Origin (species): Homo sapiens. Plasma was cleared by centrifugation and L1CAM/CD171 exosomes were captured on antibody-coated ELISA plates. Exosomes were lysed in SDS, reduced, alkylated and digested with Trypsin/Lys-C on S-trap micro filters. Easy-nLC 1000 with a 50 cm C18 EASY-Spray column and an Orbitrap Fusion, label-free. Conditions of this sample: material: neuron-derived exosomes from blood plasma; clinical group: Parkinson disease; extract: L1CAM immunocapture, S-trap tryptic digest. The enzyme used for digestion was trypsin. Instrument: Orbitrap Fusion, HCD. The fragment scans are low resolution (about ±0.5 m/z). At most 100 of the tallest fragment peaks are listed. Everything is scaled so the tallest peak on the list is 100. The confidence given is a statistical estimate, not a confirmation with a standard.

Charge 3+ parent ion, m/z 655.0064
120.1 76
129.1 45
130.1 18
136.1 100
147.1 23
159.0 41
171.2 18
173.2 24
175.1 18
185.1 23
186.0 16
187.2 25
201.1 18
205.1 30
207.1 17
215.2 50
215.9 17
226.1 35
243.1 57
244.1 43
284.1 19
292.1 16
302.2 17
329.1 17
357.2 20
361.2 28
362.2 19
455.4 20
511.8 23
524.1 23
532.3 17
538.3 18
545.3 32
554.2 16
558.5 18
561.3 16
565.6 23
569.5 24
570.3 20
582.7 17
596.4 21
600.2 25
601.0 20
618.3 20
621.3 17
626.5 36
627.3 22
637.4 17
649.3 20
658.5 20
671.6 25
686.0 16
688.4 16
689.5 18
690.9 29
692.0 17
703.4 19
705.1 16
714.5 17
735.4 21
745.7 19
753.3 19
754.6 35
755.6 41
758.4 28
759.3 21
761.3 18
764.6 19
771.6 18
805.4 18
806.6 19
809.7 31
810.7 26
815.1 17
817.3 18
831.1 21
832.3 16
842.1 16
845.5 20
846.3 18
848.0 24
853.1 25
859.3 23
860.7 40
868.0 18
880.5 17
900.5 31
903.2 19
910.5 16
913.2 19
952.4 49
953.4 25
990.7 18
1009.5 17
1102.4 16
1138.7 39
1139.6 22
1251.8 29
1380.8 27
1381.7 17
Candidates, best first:
#1 LELELRPTGEIEQYSVS	0.99
Chemical formula: C86H139N21O31; Calculated mass: 1961.9946 Da; Error: +1.4 ppm; Matched intensity: 28%; Species: Homo sapiens; Specificity: one end was not made by the enzyme; Order taken from the database: L1-E2, L3-R6, P7-T8, V16-S17
Annotation:
imm Y	136.1
y2-H2O	187.2
y2	205.1
a2	215.2
b2	243.1
y3	292.1
y4	455.4
b11++	626.5
prec-H2O+++	649.3
b12++	690.9
b6	754.6
y15++	860.7
b8	952.4
b8 isotope	953.4
b9	1009.5
b10	1138.7
b10 isotope	1139.6
b11	1251.8
b12	1380.8
b12 isotope	1381.7